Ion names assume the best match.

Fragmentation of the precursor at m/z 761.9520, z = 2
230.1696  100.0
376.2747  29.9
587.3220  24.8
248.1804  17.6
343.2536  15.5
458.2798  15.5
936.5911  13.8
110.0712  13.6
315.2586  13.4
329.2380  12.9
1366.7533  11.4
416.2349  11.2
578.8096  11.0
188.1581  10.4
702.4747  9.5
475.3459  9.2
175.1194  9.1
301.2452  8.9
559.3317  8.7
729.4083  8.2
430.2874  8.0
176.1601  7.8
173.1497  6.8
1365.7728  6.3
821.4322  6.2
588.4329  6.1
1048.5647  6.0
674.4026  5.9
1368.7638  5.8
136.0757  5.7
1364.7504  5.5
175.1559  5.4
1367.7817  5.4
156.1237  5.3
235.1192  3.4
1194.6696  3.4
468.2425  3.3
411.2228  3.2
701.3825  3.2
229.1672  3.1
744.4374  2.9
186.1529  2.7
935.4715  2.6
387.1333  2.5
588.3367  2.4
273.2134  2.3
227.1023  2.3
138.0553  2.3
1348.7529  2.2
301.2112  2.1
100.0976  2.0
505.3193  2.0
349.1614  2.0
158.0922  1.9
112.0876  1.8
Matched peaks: 376.2747 y1 +K[TMT6plex], 475.3459 y2 +V, 588.4329 y3 +L, 702.4747 y4 +N, 936.5911 y6 +PH, 1194.6696 y8 +EE, 329.2380 b1 +[TMT6plex]-V, 458.2798 b2 +E, 587.3220 b3 +E, 821.4322 b5 +PH, 411.2228 b5++, 935.4715 b6 +N, 468.2425 b6++, 1048.5647 b7 +L, 301.2452 a1, 430.2874 a2, 559.3317 a3, 349.1614 internal PHN, 110.0712 immonium H, 230.1696 whole tag
Top candidate: [TMT6plex]-VEEPHNLVK[TMT6plex]
Confidence: confident, 99%
Modifications: a TMT 6/10/11-plex tag on the N-terminus and a TMT 6/10/11-plex tag on K9
Error: -1.7 ppm
Matched intensity: 58%
Backbone bonds with an ion: 7 of 8
Organism: Felis catus
Measured neutral mass: 1521.889 Da
Residues whose order the peaks leave open: P4-H5

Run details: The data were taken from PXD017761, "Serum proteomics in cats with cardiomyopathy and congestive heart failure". Taxonomy: Felis catus. The proteins underwent trypsin digestion. Data acquired on Q Exactive.